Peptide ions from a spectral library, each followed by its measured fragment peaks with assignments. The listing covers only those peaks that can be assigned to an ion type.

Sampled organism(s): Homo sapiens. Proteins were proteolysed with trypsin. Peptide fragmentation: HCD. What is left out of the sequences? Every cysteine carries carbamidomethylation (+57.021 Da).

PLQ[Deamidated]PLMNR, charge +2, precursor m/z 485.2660
175.120 5 y1
183.151 53 a2
211.146 38 b2
215.140 2 internal LQ[Deamidated]-CO
243.135 3 internal LQ[Deamidated]
272.137 2 y2-NH3
289.164 3 y2
312.195 2 a3
315.676 6 y5++
322.179 2 b3-H2O
340.190 17 b3
420.206 4 y3
533.291 4 y4
613.317 5 y5-NH3
630.344 100 y5
759.388 49 y6
872.473 25 y7
Chance of being right: 99%

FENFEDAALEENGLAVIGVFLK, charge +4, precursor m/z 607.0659
120.082 31 immonium F
129.104 9 y1-H2O
130.088 3 y1-NH3
143.119 12 internal GL-CO
147.114 13 y1
157.135 4 internal AL-CO
171.114 10 internal GL
172.074 3 internal NG
185.130 4 internal AL
185.166 10 internal VI-CO
213.162 3 internal VI
215.141 7 internal LE-CO
234.125 3 internal NF-CO
241.084 9 internal EE-H2O
242.188 3 y2-H2O
243.135 8 internal LE
249.125 13 a2
258.110 3 internal DAA
259.094 4 internal EE
260.199 13 y2
261.162 2 internal FL
262.121 3 internal NF
270.184 4 internal VIG
277.120 20 b2
283.106 2 internal ENG-H2O
285.158 8 internal NGL
301.116 3 internal ENG
304.168 19 internal GVF
338.726 7 y6++
373.148 4 b3-H2O
388.259 2 y7++
391.165 21 b3
407.269 27 y3
417.253 8 internal IGVF
430.160 7 internal EENG
506.194 7 internal NFED
506.337 8 y4
510.239 9 a4
521.207 2 b4-NH3
538.234 12 b4
563.359 100 y5
667.272 6 b5
676.445 84 y6
764.292 2 b6-H2O
775.515 34 y7
782.303 21 b6
835.339 3 b7-H2O
846.551 53 y8
853.341 18 b7
907.352 13 b8-NH3
924.378 14 b8
1016.655 8 y10
1037.464 7 b9
1130.707 4 y11
1166.509 3 b10
1213.130 4 parent++
1259.750 4 y12
1466.622 3 b13
Chance of being right: 99%

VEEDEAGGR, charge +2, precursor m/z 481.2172
102.056 12 immonium E
158.092 3 y1-NH3
175.119 7 y1
201.124 86 a2
227.067 3 internal ED-H2O
229.119 55 b2
232.142 3 y2
241.082 3 internal EE-H2O
245.078 6 internal ED
259.093 2 internal EE
272.135 6 y3-NH3
289.163 19 y3
358.162 3 b3
360.200 26 y4
471.232 4 y5-H2O
489.244 33 y5
604.271 32 y6
715.299 13 y7-H2O
733.314 100 y7
844.344 6 y8-H2O
845.343 6 y8-H2O iso1
862.355 32 y8
Chance of being right: 99%

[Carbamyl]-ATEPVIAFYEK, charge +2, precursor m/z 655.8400
102.055 26 immonium E
115.051 35 b1
120.081 11 immonium F
129.102 8 y1-H2O
130.087 6 y1-NH3
136.076 21 immonium Y
147.113 25 y1
169.134 55 internal PV-CO
197.128 69 internal PV
198.087 100 b2-H2O
203.103 9 internal TE-CO
213.087 25 internal TE-H2O
216.098 35 b2
231.098 8 internal TE
258.146 7 y2-H2O
276.157 9 y2
310.213 30 internal PVI
327.130 12 b3-H2O
381.250 27 internal PVIA
439.218 27 y3
528.317 8 internal PVIAF
586.283 25 y4
770.402 31 y6
869.468 8 y7
966.530 39 y8
Chance of being right: 90%

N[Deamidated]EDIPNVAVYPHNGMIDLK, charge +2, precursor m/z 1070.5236
110.072 5 immonium H
129.103 19 y1-H2O
130.086 4 y1-NH3
147.113 6 y1
184.108 7 internal PN-CO
212.103 79 internal PN
217.081 23 a2
227.067 10 b2-H2O
235.119 8 internal PH
242.188 4 y2-H2O
245.076 35 b2
260.196 26 y2
303.112 5 internal NGM
311.171 65 internal PNV
342.093 10 b3-H2O
360.103 80 b3
382.208 40 internal PNVA
473.185 10 b4
481.278 29 internal PNVAV
488.314 5 y4
644.340 18 internal PNVAVY
650.308 5 internal PHNGMI
676.368 10 y6
765.337 26 b7-H2O
790.413 9 y7
834.435 7 y15++
834.936 11 y15++ iso1
927.470 25 y8
1007.495 7 y9-NH3
1024.522 100 y9
1098.512 7 b10-H2O
1187.581 35 y10
1286.652 18 y11
1357.702 30 y12
1667.880 7 y15
Chance of being right: 98%